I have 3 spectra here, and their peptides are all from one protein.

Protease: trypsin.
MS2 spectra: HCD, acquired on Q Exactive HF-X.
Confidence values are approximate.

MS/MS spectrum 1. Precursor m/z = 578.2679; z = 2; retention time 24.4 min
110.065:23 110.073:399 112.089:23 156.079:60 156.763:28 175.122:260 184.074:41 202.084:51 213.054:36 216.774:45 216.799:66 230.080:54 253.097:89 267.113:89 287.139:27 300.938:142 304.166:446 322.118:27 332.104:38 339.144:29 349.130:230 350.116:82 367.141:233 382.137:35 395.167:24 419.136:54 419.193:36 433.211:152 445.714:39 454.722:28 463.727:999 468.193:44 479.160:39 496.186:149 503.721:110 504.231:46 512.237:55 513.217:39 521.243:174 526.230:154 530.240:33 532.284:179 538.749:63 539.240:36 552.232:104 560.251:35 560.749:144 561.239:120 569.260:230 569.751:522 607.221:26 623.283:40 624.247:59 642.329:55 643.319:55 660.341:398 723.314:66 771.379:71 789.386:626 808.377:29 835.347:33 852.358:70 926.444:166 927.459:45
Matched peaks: 110.073: imm(H), 112.089: imm(R-NH3), 175.122: y1, 202.084: a2, 213.054: b2-NH3, 230.080: b2, 253.097: int DH, 267.113: int HE, 287.139: y2-NH3, 304.166: y2, 339.144: a3, 349.130: b3-H2O, 350.116: b3-NH3, 367.141: b3, 433.211: y3, 454.722: y7-H2O 2+, 463.727: y7 2+, 468.193: a4, 479.160: b4-NH3, 496.186: b4, 512.237: y8-H2O 2+, 521.243: y8 2+, 532.284: y4, 569.260: p-H2O 2+, 569.751: p-NH3 2+, 607.221: b5-NH3, 624.247: b5, 642.329: y5-H2O, 643.319: y5-NH3, 660.341: y5, 723.314: b6, 771.379: y6-H2O, 789.386: y6, 852.358: b7, 926.444: y7
Peptide: NDHEQVEER (90%)

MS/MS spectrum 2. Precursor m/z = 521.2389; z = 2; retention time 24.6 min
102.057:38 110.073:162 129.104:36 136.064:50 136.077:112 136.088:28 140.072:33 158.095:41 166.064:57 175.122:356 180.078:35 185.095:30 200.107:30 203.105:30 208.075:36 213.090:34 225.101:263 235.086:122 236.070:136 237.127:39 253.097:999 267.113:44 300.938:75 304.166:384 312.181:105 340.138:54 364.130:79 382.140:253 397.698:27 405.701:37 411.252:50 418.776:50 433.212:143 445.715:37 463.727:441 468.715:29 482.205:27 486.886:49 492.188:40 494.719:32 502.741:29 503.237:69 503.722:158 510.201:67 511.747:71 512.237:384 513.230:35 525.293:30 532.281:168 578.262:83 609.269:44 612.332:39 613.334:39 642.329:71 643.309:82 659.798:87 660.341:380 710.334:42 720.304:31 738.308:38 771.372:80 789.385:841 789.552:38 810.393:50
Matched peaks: 102.057: imm(E), 110.073: imm(H), 158.095: y1-NH3, 175.122: y1, 225.101: a2, 235.086: b2-H2O, 253.097: b2, 267.113: int HE, 304.166: y2, 364.130: b3-H2O, 382.140: b3, 433.212: y3, 463.727: y7 2+, 482.205: a4, 492.188: b4-H2O, 510.201: b4, 512.237: p-H2O 2+, 532.281: y4, 609.269: b5, 642.329: y5-H2O, 643.309: y5-NH3, 660.341: y5, 720.304: b6-H2O, 771.372: y6-H2O, 789.385: y6
Peptide: DHEQVEER (99%)

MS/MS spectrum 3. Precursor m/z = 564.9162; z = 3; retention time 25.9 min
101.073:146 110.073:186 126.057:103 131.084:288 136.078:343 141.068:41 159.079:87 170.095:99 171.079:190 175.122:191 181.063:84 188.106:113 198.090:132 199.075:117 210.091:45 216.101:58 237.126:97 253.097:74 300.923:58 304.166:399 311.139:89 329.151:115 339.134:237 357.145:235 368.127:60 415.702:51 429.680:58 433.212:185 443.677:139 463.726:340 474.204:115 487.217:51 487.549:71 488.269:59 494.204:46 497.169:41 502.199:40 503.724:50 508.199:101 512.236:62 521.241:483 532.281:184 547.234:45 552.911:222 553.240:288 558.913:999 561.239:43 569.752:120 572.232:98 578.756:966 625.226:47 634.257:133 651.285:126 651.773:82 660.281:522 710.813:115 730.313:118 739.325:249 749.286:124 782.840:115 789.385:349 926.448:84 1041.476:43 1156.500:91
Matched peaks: 101.073: a1, 110.073: imm(H), 131.084: int GT-CO, 136.078: imm(Y), 141.068: int GT-H2O, 159.079: int GT, 175.122: y1, 188.106: a2, 198.090: b2-H2O, 199.075: b2-NH3, 216.101: b2, 253.097: int DH, 304.166: y2, 357.145: b4-NH3, 368.127: int N[Deamidated]DH, 433.212: y3, 443.677: b8-H2O 2+, 463.726: y7 2+, 497.169: int N[Deamidated]DHE, 508.199: b9-H2O 2+, 512.236: y8-H2O 2+, 521.241: y8 2+, 532.281: y4, 558.913: p-H2O 3+, 569.752: y9-H2O 2+, 572.232: b10-H2O 2+, 578.756: y9 2+, 634.257: b6-H2O, 651.285: y10-H2O 2+, 651.773: y10-NH3 2+, 710.813: y11 2+, 730.313: y12-H2O 2+, 739.325: y12 2+, 749.286: b7-H2O, 782.840: y13 2+, 789.385: y6, 926.448: y7, 1041.476: y8, 1156.500: y9
Peptide: QSGTYN[Deamidated]DHEQVEER (99%)

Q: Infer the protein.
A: Large ribosomal subunit assembly factor BipA (typA, A0A1D2L7H3, Brochothrix thermosphacta).

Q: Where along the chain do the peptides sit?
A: QSGTYNDHEQVEER (30-43), NDHEQVEER (35-43), DHEQVEER (36-43).

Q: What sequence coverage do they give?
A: Of the 609 residues in the protein, the peptides cover 14, or 2%.